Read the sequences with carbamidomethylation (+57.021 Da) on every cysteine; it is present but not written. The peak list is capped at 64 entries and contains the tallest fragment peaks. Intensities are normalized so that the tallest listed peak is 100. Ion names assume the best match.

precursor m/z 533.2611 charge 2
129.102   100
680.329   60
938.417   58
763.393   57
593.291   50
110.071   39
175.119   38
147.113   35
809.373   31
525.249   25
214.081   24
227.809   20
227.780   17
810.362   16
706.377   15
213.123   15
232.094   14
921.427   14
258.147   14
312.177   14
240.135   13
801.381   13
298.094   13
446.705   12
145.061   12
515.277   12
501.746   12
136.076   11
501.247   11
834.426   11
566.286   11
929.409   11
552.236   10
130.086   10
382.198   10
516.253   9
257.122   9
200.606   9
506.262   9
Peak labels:
175.119 → y_1 +R
312.177 → y_2 +H
506.262 → y_4 +GH
593.291 → y_5 +S
706.377 → y_6 +L
763.393 → y_7 +G
382.198 → y_7 2+
834.426 → y_8 +A
145.061 → b_2 +SG
232.094 → b_3 +S
214.081 → b_3-H2O
240.135 → int GLS-H2O
258.147 → int GLS
110.071 → Imm-H
Proposed peptide: SGSAGLSGHHR (confidence 0.99)
Mods: none | Molecular formula: C42H68N18O15 | Mass error: -3.3 ppm | Backbone bonds with an ion: 8 of 10 | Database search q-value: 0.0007 | Measured neutral mass: 1064.508 Da | Order not fixed by the main ion series: S1-G2, G8-H9

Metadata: The biological source of the sample is Mus musculus. The digesting enzyme was trypsin. Tandem mass spectra were obtained on Orbitrap Exploris 480 by means of HCD fragmentation.